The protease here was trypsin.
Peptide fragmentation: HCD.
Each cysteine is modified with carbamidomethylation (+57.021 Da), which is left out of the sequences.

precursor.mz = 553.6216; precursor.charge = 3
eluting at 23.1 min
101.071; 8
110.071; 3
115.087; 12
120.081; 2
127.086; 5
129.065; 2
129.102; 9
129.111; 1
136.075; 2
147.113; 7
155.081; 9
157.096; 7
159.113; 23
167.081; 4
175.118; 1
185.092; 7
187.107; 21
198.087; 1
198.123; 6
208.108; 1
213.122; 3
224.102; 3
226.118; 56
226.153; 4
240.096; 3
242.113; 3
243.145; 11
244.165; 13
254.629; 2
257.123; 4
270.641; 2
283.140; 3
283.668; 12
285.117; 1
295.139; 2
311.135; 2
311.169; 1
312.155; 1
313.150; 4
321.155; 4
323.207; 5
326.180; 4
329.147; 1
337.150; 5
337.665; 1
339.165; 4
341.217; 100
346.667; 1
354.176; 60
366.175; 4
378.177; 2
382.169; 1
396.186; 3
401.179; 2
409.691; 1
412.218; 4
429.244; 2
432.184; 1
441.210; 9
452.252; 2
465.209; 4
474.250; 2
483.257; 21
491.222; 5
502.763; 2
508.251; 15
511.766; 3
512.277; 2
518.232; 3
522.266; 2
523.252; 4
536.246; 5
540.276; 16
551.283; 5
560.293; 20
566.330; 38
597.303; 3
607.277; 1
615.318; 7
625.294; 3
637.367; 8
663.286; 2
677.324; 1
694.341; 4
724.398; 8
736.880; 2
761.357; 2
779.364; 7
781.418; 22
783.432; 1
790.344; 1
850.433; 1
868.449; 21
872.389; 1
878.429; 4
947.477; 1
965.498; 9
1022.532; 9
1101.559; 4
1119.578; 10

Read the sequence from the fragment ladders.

The precursor m/z of 553.6216 at charge 3+ translates to a neutral mass of 1657.843 Da.

y ladder from the C-terminus, baseline water + proton = 19.018:
y1 147.113: +128.095 = K
y2 244.165: +97.052 = P
y3 341.217: +97.052 = P
y5 566.330: +225.113 = tentatively P + Q, order unknown
y6 637.367: +71.037 = A
y7 724.398: +87.031 = S
y8 781.418: +57.020 = G
y9 868.449: +87.031 = S
y10 965.498: +97.049 = P
y11 1022.532: +57.034 = G
y12 1119.578: +97.046 = P
Remaining mass between the last y ion and MH+: 539.27 = a stretch of undetermined residues

Reading from the N-terminal end, the b series starts at a proton (1.007):
b2 187.107: +186.100 = tentatively S + V, order unknown
b4 412.218: +225.111 = tentatively P + Q, order unknown
b5 540.276: +128.058 = Q
b? 878.429: +338.153 = a stretch of undetermined residues

These singly charged ions give only part of the sequence: [gap 186.100][gap 225.111]QPGPSGSA[gap 225.113]PPK.

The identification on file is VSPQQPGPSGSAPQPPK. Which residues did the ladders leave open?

The gap of 186.100 is VS, calculated 186.100.
The gap of 225.111 is PQ, calculated 225.111.
The gap of 225.113 is PQ, calculated 225.111.
Calculated mass 1657.842 Da; observed 1657.843 Da.

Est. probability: 99%
Fragment ions:
ion	m/z
y1 +K	147.113
y2 +P	244.165
y3 +P	341.217
y5 +PQ	566.330
y5++	283.668
y6 +A	637.367
y7 +S	724.398
y8 +G	781.418
y9 +S	868.449
y10 +P	965.498
y10++	483.257
y11 +G	1022.532
y11++	511.766
y12 +P	1119.578
y12++	560.293
y15++ +PQQ	736.880
b2 +VS	187.107
b4 +PQ	412.218
b5 +Q	540.276
b9	878.429
y1-H2O	129.102
y2-H2O	226.153
y3-H2O	323.207
y4-NH3	452.252
y9-H2O	850.433
y10-H2O++	474.250
y11-H2O++	502.763
y12-H2O	1101.559
y12-H2O++	551.283
y13-H2O++	615.318
b5-H2O	522.266
b5-NH3	523.252
b7-NH3	677.324
a2	159.113
internal PG-CO	127.086
internal PG	155.081
internal SP-CO	157.096
internal SP-H2O	167.081
internal SP	185.092
internal PQ-CO	198.123
internal GPS-H2O	224.102
internal PQ	226.118
internal GPS	242.113
internal QQ	257.123
internal QPG	283.140
internal SPQ-H2O	295.139
internal SPQ	313.150
internal PSGS	329.147
internal PGPS	339.165
internal PQQ	354.176
internal PGPSG	396.186
internal SPQQ	441.210
internal PQQPG	508.251
Q immonium	101.071